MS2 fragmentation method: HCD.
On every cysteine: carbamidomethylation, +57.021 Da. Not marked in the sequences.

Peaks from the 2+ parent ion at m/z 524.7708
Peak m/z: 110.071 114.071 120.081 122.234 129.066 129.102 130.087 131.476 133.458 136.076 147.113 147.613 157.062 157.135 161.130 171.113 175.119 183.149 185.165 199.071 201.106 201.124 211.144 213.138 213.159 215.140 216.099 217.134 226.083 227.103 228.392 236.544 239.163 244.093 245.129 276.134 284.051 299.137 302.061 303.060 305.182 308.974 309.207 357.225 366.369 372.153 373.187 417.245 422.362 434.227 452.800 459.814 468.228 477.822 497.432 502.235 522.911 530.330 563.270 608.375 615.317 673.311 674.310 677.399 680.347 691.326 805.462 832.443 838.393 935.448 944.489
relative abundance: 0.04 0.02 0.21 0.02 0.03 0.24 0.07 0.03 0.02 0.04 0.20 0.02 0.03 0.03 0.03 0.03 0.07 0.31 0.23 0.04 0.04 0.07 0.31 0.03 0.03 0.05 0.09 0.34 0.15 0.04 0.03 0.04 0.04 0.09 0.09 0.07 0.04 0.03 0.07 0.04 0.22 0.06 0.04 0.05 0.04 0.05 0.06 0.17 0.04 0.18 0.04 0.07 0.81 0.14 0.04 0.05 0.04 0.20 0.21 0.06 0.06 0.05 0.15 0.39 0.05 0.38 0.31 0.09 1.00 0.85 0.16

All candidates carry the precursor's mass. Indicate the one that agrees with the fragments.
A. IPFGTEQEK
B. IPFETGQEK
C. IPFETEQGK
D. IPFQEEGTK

D (IPFQEEGTK). The b and y ions that match come to 6 for A, 6 for B, 6 for C and 10 for D.

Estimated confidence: 99%
Peak assignments: imm(F) at 120.081; y1-H2O at 129.102; y1-NH3 at 130.087; y1 at 147.113; a2 at 183.149; b2 at 211.144; internal PF-CO at 217.134; internal PF at 245.129; internal FQ at 276.134; y3 at 305.182; internal PFQ at 373.187; y4 at 434.227; y8^2 at 468.228; y5 at 563.270; b5 at 615.317; y6-H2O at 673.311; y6 at 691.326; y7 at 838.393; y8 at 935.448